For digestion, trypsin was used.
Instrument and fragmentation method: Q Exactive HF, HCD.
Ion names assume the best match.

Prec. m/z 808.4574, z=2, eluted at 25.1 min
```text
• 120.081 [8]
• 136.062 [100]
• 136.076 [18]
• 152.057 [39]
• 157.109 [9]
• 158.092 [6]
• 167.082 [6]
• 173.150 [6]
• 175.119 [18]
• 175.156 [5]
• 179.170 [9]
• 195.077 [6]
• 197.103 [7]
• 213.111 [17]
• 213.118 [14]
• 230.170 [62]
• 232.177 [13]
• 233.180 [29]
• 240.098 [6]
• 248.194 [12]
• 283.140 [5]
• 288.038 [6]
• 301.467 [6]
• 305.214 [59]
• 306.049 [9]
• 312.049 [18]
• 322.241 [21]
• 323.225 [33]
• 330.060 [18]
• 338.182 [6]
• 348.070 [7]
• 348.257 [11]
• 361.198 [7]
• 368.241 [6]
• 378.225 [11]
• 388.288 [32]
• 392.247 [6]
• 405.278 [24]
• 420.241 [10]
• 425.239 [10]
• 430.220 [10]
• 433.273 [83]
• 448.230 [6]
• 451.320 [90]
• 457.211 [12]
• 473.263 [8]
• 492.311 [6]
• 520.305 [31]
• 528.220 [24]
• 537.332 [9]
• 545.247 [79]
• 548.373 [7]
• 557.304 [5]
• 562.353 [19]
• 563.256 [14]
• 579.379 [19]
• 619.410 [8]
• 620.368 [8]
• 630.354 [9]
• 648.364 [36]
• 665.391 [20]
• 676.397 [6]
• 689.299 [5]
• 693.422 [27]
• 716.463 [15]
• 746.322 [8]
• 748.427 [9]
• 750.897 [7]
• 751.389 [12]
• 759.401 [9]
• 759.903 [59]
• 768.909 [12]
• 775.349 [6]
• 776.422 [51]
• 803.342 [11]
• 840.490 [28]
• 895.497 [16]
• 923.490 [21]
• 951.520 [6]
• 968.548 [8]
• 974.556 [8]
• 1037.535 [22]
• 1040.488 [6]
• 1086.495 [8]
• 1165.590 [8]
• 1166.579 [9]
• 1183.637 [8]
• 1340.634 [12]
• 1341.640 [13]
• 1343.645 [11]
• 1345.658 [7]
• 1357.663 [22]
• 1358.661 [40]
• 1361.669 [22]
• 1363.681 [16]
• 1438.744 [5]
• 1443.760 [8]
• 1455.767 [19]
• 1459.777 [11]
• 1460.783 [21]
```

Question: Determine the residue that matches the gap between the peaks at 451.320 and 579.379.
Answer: Taking the difference yields 128.059, in agreement with glutamine (Q), residue mass 128.059.

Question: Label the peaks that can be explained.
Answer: {"451.320": "y1", "579.379": "y2", "693.422": "y3", "840.490": "y4", "968.548": "y5", "1183.637": "y7", "433.273": "b1", "520.305": "b2", "648.364": "b3", "776.422": "b4", "923.490": "b5", "1037.535": "b6", "1165.590": "b7", "562.353": "y2-NH3", "676.397": "y3-NH3", "951.520": "y5-NH3", "630.354": "b3-H2O", "759.401": "b4-NH3", "405.278": "a1", "492.311": "a2", "620.368": "a3", "748.427": "a4", "895.497": "a5", "120.081": "immonium F", "305.214": "intact tag"}

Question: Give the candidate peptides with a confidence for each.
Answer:
  [TMTpro]-QSQQFNQK[TMTpro] (firm, 99%)

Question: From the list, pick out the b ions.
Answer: b1, b2, b3, b4, b5, b6 and b7.